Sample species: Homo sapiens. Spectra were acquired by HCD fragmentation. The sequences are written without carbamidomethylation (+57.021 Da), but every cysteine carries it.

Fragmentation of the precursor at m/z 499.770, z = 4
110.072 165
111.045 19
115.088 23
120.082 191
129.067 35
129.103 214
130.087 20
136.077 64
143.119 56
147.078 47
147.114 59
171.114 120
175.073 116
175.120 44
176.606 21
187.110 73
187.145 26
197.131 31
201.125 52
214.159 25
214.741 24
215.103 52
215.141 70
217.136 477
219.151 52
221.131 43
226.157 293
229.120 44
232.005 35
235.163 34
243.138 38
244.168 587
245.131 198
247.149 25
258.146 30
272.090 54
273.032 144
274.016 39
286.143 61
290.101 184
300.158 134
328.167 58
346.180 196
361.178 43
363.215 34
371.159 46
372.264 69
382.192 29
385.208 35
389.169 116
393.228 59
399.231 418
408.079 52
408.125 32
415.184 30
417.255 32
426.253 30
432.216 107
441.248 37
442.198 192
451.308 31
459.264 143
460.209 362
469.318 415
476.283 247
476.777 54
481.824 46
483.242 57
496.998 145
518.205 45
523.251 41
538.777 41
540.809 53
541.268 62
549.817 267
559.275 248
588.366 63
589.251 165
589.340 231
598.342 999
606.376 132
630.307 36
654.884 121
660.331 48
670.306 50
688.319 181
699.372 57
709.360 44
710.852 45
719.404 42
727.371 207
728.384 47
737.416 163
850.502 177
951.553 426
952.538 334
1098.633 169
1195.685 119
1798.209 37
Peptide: SSDVAVELPFTLMHPKPK
Confidence in the match: fairly confident
Could also be: none close
Theoretical neutral mass: 1995.0499 Da | From protein: Beta-arrestin-1 (ARRB1, P49407) | Taxon: Homo sapiens | Residues whose order the peaks leave open: none
Interpreted peaks:
* 110.07 = imm H
* 120.08 = imm F
* 129.10 = y1-H2O
* 130.09 = y1-NH3
* 143.12 = internal-VA-CO
* 147.08 = a2
* 147.11 = y1
* 171.11 = internal-VA
* 175.07 = b2
* 187.11 = internal-DV-CO
* 187.15 = internal-TL-CO
* 197.13 = internal-TL-H2O
* 201.13 = internal-VE-CO
* 215.10 = internal-DV
* 215.14 = internal-TL
* 217.14 = internal-PF-CO
* 226.16 = y2-H2O
* 229.12 = internal-VE
* 235.16 = y4++
* 243.14 = internal-EL
* 244.17 = y2
* 245.13 = internal-PF
* 272.09 = b3-H2O
* 286.14 = internal-DVA
* 290.10 = b3
* 300.16 = internal-AVE
* 328.17 = internal-PFT-H2O
* 346.18 = internal-PFT
* 361.18 = a4
* 363.22 = internal-HPK
* 371.16 = b4-H2O
* 372.26 = y3
* 382.19 = internal-LMH
* 385.21 = internal-DVAV
* 389.17 = b4
* 399.23 = y10+++
* 432.22 = a5
* 442.20 = b5-H2O
* 451.31 = y4-H2O
* 459.26 = internal-LPFT
* 460.21 = b5
* 469.32 = y4
* 476.28 = y8++
* 483.24 = internal-TLMH
* 540.81 = y9-H2O++
* 541.27 = b6-H2O
* 549.82 = y9++
* 559.28 = b6
* 598.34 = y10++
* 606.38 = y5
* 654.88 = y11++
* 670.31 = b7-H2O
* 688.32 = b7
* 719.40 = y12++
* 727.37 = internal-PFTLMH
* 737.42 = y6
* 850.50 = y7
* 951.55 = y8
* 1098.63 = y9
* 1195.69 = y10